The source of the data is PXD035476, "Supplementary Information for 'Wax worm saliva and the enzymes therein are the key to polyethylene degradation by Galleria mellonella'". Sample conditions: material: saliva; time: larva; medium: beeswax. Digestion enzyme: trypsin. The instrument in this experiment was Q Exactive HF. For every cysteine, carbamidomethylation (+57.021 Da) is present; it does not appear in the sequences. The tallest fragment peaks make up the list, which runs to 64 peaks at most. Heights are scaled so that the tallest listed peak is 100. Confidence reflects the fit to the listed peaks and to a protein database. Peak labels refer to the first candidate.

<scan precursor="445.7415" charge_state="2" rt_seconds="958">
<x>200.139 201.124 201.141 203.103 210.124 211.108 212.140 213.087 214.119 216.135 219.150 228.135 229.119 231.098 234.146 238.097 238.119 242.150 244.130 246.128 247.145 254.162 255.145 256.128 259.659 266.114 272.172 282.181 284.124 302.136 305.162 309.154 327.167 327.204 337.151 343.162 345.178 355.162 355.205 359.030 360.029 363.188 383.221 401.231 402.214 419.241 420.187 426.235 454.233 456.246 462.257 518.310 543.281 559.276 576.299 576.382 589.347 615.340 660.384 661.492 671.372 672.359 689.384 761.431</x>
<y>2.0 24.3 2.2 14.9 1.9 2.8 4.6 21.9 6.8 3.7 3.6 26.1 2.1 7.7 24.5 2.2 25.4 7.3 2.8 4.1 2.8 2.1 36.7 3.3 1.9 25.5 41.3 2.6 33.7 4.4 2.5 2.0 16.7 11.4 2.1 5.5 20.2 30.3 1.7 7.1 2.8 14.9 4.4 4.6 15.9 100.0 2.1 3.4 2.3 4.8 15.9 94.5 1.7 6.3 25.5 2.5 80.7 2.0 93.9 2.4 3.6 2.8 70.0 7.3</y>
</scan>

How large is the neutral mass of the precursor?
Using (m/z − 1.00728) × 2, the mass is 889.468 Da.

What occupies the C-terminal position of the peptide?
It is arginine (R).

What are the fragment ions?
y2 +PR 272.17
y3 +F 419.24
y4 +V 518.31
y4 2+ 259.66
y5 +A 589.35
y6 +A 660.38
y7 +T 761.43
b2 +ET 231.10
b3 +A 302.14
y2-H2O 254.16
y2-NH3 255.15
y3-H2O 401.23
y3-NH3 402.21
b2-H2O 213.09
b3-H2O 284.12
b4-H2O 355.16
b5-H2O 454.23
a2 203.10
internal-VF-CO 219.15
internal-AAV 242.15
internal-TAA 244.13
internal-VF 247.15

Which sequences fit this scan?
ETAAVFPR - 99%
Apparently also in the isolation window: SILNVESK (2+, m/z 445.25): b2 201.12, y2 234.15, y3 363.19, y4 462.26, y5 576.30, y6 689.38